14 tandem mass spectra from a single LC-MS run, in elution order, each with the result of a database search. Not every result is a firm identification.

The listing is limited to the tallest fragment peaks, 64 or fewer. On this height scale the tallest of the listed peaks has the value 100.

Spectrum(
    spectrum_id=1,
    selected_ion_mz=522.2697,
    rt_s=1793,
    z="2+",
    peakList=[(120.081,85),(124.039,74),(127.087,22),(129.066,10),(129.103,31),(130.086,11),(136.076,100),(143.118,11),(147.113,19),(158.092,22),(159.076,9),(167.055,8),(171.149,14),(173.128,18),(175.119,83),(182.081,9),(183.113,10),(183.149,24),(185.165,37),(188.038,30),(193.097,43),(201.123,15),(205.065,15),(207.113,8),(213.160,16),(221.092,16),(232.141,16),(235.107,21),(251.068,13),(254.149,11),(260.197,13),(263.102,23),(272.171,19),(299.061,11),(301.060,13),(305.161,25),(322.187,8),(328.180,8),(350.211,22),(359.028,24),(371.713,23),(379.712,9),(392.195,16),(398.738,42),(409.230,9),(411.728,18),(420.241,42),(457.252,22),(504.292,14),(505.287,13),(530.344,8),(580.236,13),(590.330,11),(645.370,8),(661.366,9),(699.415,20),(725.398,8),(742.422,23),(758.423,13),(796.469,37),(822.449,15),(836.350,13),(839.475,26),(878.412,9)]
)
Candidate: GM[Oxidation]PPDLK[Carbamyl]AR (good)
Fragment matches:
  158.09 y1-NH3
  175.12 y1
  205.07 b2
  371.71 y6(2+)
  411.73 y7-NH3(2+)
  420.24 y7(2+)
  530.34 y4
  645.37 y5
  725.40 y6-NH3
  742.42 y6
  822.45 y7-NH3
  839.48 y7

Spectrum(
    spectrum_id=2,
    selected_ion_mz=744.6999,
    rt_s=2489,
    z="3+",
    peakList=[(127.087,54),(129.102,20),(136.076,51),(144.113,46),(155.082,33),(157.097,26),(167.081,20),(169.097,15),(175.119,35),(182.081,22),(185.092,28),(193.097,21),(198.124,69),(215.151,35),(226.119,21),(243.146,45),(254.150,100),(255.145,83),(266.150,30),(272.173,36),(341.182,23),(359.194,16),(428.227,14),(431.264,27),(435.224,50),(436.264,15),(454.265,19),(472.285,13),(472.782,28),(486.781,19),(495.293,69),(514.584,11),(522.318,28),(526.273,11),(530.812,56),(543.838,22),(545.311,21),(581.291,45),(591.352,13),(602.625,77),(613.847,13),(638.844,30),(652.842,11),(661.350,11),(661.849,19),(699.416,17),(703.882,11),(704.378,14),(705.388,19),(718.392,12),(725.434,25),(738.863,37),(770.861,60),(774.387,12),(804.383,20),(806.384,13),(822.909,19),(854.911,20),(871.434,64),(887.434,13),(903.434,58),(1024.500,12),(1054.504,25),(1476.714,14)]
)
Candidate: K[Carbamyl]APSPPAPGAAGVHM[Oxidation]GSDELQR (tentative)
Fragment matches:
  144.11 a1
  175.12 y1
  215.15 a2
  226.12 b2-NH3
  243.15 b2
  545.31 y4
  738.86 y15-CH4SO(2+)
  770.86 y15(2+)
  774.39 y16-CH4SO(2+)
  804.38 y7
  806.38 y16(2+)
  822.91 y17-CH4SO(2+)
  854.91 y17(2+)
  871.43 y18-CH4SO(2+)
  903.43 y18(2+)
  1476.71 y15-CH4SO

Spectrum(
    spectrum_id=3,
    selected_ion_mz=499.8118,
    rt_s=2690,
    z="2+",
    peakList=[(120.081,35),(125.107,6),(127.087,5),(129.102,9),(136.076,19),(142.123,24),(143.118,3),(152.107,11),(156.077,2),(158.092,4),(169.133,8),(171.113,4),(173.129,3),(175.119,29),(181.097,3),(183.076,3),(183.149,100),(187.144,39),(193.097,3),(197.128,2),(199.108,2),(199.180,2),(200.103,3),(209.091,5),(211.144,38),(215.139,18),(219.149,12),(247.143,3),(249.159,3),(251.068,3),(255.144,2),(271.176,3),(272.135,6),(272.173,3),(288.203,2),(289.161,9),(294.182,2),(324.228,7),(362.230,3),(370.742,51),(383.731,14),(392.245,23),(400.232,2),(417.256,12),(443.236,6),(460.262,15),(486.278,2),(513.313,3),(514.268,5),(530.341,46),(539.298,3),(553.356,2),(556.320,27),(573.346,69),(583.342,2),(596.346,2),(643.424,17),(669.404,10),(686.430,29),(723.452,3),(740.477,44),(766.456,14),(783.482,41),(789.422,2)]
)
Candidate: IGRVLGK[Carbamyl]GR (tentative)
Fragment matches:
  143.12 a2
  158.09 y1-NH3
  171.11 b2
  175.12 y1
  443.24 y4-NH3
  460.26 y4
  556.32 y5-NH3
  573.35 y5

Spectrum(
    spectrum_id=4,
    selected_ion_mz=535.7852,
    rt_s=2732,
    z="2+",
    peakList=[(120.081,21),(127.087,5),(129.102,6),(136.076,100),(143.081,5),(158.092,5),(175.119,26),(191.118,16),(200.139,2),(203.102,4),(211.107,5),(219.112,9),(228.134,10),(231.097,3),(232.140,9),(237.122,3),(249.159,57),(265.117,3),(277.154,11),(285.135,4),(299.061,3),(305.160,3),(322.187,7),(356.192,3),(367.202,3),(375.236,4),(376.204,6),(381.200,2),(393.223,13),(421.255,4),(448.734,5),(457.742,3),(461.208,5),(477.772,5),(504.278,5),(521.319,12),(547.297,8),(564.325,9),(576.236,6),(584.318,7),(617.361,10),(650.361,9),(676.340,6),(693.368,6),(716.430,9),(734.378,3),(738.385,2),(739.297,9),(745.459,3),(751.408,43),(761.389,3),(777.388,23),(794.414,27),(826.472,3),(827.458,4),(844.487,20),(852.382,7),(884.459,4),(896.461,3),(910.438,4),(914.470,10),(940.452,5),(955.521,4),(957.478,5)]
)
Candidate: LYTEK[Carbamyl]AFR (good)
Fragment matches:
  120.08 imm. F
  136.08 imm. Y
  158.09 y1-NH3
  175.12 y1
  191.12 int(AF-CO)
  203.10 int(TE-CO)
  219.11 int(AF)
  231.10 int(TE)
  237.12 int(YT-CO)
  249.16 a2
  265.12 int(YT)
  277.15 b2
  305.16 y2-NH3
  322.19 y2
  393.22 y3
  448.73 b7(2+)
  547.30 y4-NH3
  564.33 y4
  676.34 y5-NH3
  693.37 y5
  777.39 y6-NH3
  794.41 y6
  940.45 y7-NH3
  957.48 y7

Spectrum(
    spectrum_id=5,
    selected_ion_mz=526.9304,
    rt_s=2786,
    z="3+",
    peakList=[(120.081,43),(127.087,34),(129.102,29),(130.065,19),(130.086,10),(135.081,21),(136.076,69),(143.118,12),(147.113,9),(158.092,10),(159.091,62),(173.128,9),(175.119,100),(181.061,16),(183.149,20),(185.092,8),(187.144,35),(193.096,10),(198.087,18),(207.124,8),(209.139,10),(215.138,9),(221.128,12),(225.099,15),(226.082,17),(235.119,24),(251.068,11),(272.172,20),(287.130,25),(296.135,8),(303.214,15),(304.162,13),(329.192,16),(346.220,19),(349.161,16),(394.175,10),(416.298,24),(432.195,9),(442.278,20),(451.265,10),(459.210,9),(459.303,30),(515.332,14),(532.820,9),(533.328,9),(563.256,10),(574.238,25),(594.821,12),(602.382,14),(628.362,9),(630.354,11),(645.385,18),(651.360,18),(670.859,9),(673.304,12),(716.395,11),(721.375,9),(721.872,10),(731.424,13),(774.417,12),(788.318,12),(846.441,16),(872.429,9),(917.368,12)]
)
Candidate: QNPHNVDEWLK[Carbamyl]R (good)
Fragment matches:
  158.09 y1-NH3
  159.09 imm. W
  175.12 y1
  225.10 b2-H2O
  226.08 b2-NH3
  287.13 b5-H2O(2+)
  296.14 b5(2+)
  329.19 y2-NH3
  346.22 y2
  349.16 int(NPH)
  394.18 b7-H2O(2+)
  442.28 y3-NH3
  459.21 b4-H2O
  459.30 y3
  563.26 int(PHNVD)
  574.24 b5-NH3
  628.36 y4-NH3
  645.39 y4
  673.30 b6-NH3
  774.42 y5
  872.43 y6-NH3
  917.37 b8-NH3

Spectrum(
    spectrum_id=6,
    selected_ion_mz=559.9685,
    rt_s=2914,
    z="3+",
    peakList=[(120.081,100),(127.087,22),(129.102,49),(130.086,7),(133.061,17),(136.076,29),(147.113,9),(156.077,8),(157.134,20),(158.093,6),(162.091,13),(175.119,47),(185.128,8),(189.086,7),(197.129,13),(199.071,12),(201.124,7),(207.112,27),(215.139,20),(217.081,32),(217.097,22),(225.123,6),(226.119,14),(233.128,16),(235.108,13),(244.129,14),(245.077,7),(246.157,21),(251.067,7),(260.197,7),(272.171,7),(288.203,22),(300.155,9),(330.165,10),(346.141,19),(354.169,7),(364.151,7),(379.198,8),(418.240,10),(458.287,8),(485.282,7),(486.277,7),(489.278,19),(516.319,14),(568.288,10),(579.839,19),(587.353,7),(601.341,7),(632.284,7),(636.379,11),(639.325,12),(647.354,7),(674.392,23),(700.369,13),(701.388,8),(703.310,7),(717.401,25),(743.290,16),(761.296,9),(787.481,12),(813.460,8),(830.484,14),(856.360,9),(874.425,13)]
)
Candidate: FSELGADKLGK[Carbamyl]AGSVR (fair); or FSELGADK[Carbamyl]LGKAGSVR (speculative)
Fragment matches for the first candidate:
  120.08 imm. F
  158.09 y1-NH3
  175.12 y1
  207.11 a2
  217.10 b2-H2O
  226.12 int(GSV-H2O)
  235.11 b2
  244.13 int(GSV)
  300.16 int(ELG)
  330.17 int(SEL)
  346.14 b3-H2O
  364.15 b3
  418.24 y4
  489.28 y5
  601.34 y12(2+)
  700.37 y7-NH3
  717.40 y7
  813.46 y8-NH3
  830.48 y8

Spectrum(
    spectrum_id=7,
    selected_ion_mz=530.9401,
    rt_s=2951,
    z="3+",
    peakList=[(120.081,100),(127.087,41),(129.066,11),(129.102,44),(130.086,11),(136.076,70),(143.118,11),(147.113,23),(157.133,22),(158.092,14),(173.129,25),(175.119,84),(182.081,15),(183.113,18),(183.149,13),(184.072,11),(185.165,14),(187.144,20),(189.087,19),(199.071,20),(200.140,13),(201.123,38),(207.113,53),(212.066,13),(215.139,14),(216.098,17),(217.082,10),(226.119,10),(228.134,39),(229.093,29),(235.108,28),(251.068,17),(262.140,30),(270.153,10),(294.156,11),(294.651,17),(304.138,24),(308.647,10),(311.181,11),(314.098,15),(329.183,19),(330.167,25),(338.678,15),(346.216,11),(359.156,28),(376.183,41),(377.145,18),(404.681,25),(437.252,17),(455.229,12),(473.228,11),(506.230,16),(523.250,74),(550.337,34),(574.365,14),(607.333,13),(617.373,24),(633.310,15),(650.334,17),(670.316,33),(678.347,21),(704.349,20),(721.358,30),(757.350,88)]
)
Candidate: VGHK[Carbamyl]GQAISFFNDK (good)
Fragment matches:
  120.08 imm. F
  129.10 a2
  130.09 y1-NH3
  147.11 y1
  262.14 y2
  294.16 b3
  359.16 y3-NH3
  376.18 y3
  377.15 int(FND)
  506.23 y4-NH3
  523.25 y4
  633.31 b6-NH3
  650.33 b6
  670.32 y5
  704.35 b7-NH3
  757.35 y6

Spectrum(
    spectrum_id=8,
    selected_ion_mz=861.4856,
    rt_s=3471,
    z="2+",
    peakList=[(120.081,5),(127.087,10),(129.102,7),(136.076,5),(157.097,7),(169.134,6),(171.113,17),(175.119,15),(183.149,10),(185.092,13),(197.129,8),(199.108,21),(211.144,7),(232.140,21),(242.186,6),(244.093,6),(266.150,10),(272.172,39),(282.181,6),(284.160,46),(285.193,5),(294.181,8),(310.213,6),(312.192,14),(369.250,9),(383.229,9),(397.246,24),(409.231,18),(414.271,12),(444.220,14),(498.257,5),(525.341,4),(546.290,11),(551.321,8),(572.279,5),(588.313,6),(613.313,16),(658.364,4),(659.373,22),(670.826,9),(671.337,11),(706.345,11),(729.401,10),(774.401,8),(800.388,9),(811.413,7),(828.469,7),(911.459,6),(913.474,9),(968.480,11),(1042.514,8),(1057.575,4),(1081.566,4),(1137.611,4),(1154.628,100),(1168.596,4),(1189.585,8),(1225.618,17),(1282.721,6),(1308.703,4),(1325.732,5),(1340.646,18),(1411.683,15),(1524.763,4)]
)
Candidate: SPVLK[Carbamyl]PTQVAANVAQR (good)
Fragment matches:
  157.10 a2
  175.12 y1
  185.09 b2
  266.15 b3-H2O
  284.16 b3
  310.21 int(PVL)
  369.25 a4
  397.25 b4
  551.32 b5-NH3
  658.36 y6
  729.40 y7
  828.47 y8
  1057.58 y10
  1137.61 y11-NH3
  1154.63 y11
  1308.70 y12-NH3
  1325.73 y12

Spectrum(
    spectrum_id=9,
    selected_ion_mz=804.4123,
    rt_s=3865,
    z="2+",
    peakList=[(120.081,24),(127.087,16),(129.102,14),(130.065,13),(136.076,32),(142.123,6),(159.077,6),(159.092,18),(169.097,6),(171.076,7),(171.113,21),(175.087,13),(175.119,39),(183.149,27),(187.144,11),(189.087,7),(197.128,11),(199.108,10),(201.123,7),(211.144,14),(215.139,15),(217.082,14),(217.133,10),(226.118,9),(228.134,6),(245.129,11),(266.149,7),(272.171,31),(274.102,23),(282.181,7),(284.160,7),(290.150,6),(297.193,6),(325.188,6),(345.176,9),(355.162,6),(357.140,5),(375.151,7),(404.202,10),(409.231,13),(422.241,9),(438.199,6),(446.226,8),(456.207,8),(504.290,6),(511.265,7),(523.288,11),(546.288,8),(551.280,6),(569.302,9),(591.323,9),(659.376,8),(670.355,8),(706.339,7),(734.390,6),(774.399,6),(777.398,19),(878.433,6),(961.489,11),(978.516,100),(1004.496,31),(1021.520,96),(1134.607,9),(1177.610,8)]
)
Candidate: LTSEGVPFWSGTK[Carbamyl]R (good)
Fragment matches:
  120.08 imm. F
  159.09 imm. W
  175.12 y1
  187.14 a2
  197.13 b2-H2O
  215.14 b2
  274.10 int(SEG)
  284.16 b3-H2O
  375.15 int(TSEG)
  504.29 y4
  511.27 y8(2+)
  591.32 y5
  777.40 y6
  1004.50 y8-NH3
  1021.52 y8
  1177.61 y10

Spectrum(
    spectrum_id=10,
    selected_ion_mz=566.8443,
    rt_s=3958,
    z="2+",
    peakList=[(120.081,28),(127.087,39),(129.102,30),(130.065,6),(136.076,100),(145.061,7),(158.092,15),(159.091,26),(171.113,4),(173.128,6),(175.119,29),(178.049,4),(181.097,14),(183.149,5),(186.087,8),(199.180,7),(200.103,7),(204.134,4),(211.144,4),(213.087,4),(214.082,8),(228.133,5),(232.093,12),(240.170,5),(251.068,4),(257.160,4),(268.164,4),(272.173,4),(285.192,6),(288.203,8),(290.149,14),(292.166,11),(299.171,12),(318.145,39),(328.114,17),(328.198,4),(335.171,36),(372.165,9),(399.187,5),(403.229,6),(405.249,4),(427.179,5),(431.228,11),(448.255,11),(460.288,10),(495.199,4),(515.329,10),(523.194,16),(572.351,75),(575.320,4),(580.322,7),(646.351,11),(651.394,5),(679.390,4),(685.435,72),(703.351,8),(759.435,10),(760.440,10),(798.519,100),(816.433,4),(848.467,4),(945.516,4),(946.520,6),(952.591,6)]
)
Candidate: YK[Carbamyl]LLGGLAVR (good)
Fragment matches:
  136.08 imm. Y
  158.09 y1-NH3
  171.11 int(LG)
  175.12 y1
  228.13 int(LGG)
  257.16 y2-NH3
  285.19 int(K[Carbamyl]L)
  299.17 int(GGLA)
  318.15 b2-NH3
  328.20 y3-NH3
  335.17 b2
  431.23 b3-NH3
  448.26 b3
  515.33 y5
  572.35 y6
  685.44 y7
  798.52 y8
  952.59 y9-NH3

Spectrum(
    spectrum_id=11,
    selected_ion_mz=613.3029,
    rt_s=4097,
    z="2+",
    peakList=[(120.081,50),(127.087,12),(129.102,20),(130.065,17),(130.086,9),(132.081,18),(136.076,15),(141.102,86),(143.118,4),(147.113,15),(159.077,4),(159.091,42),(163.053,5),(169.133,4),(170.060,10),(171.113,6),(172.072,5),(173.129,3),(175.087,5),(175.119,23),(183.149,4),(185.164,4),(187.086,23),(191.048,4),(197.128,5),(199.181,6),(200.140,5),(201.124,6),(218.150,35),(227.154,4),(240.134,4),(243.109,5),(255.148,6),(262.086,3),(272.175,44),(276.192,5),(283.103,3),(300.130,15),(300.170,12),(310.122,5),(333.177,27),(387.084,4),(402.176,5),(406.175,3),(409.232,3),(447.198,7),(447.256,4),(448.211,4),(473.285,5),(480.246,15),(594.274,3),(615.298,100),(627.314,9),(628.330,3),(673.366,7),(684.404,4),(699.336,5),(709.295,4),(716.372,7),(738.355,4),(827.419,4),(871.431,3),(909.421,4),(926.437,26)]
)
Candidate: LWGNQFFN[Deamidated]AK (firm)
Fragment matches:
  120.08 imm. F
  129.10 y1-H2O
  130.09 y1-NH3
  147.11 y1
  159.09 imm. W
  200.14 y2-H2O
  201.12 y2-NH3
  218.15 y2
  272.18 a2
  300.13 int(GNQ)
  300.17 b2
  333.18 y3
  447.20 int(GNQF)
  480.25 y4
  627.31 y5
  926.44 y8

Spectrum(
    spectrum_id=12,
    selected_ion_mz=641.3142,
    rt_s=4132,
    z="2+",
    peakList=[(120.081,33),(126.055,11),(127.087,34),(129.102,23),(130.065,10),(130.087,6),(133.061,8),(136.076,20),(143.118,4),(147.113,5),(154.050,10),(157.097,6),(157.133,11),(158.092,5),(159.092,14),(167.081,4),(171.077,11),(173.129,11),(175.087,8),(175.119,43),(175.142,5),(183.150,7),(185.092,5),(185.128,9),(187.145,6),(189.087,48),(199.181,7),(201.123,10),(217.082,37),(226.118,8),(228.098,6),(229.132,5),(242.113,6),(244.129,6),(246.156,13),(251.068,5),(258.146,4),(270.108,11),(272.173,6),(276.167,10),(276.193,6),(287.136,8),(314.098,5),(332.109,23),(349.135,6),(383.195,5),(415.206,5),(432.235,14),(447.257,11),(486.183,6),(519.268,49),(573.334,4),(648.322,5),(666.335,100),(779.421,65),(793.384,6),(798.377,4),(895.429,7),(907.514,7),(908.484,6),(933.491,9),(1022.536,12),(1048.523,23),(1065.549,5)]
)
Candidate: SEDK[Carbamyl]LFSWAR (good)
Fragment matches:
  120.08 imm. F
  158.09 y1-NH3
  159.09 imm. W
  175.12 y1
  189.09 a2
  217.08 b2
  229.13 y2-NH3
  246.16 y2
  287.14 int(DK[Carbamyl])
  314.10 b3-H2O
  332.11 b3
  415.21 y3-NH3
  432.24 y3
  486.18 b4-NH3
  519.27 y4
  648.32 y5-H2O
  666.34 y5
  779.42 y6
  933.49 y7-NH3
  1048.52 y8-NH3
  1065.55 y8

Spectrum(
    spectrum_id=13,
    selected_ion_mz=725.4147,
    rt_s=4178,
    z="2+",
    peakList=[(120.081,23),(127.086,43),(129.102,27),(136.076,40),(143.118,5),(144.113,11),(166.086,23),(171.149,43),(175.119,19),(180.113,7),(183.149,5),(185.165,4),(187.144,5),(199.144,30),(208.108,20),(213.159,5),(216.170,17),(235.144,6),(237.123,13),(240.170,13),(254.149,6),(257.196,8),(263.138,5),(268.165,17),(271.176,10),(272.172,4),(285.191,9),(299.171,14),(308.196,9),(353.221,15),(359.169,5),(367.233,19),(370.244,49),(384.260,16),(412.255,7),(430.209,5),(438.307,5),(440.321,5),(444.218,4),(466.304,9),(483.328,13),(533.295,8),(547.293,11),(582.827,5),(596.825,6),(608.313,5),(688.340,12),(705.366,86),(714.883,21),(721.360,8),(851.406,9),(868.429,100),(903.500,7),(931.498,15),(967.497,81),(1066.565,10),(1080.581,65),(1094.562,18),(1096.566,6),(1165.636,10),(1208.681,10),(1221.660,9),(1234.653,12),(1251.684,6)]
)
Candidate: VVK[Carbamyl]LVYPFNATR (good)
Fragment matches:
  120.08 imm. F
  136.08 imm. Y
  171.15 a2
  175.12 y1
  185.17 int(LV-CO)
  199.14 b2
  213.16 int(LV)
  235.14 int(VY-CO)
  257.20 int(K[Carbamyl]L-CO)
  263.14 int(VY)
  271.18 int(VK[Carbamyl])
  285.19 int(K[Carbamyl]L)
  353.22 b3-NH3
  359.17 int(PFN)
  370.24 b3
  384.26 int(VK[Carbamyl]L)
  430.21 int(PFNA)
  444.22 y4-NH3
  466.30 b4-NH3
  483.33 b4
  608.31 y5
  688.34 y6-NH3
  705.37 y6
  851.41 y7-NH3
  868.43 y7
  967.50 y8
  1080.58 y9
  1234.65 y10-NH3
  1251.68 y10

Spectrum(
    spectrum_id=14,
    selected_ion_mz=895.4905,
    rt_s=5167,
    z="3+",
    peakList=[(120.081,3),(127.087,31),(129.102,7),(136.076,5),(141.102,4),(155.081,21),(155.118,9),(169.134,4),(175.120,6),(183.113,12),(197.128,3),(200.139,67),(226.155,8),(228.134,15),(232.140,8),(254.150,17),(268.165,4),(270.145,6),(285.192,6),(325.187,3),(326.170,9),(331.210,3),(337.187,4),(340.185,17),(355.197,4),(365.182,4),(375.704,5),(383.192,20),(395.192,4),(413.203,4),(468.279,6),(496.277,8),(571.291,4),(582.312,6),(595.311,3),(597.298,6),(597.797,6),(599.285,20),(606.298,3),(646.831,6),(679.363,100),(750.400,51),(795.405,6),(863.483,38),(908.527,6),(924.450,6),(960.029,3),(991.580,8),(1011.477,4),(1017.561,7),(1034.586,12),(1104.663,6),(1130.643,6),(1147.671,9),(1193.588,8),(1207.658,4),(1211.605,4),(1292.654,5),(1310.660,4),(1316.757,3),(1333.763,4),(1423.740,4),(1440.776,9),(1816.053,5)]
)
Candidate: unidentified

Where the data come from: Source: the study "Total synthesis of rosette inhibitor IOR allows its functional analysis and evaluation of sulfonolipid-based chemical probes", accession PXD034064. Photoaffinity probe (7.5 µM) labelling with UV crosslinking, then click chemistry to biotin-TAMRA. Streptavidin enrichment with on-bead trypsin/Lys-C digestion, or in-gel digestion. Nano-LC on a 50 cm C18 column, DDA on Q Exactive Plus/HF. enzyme=trypsin.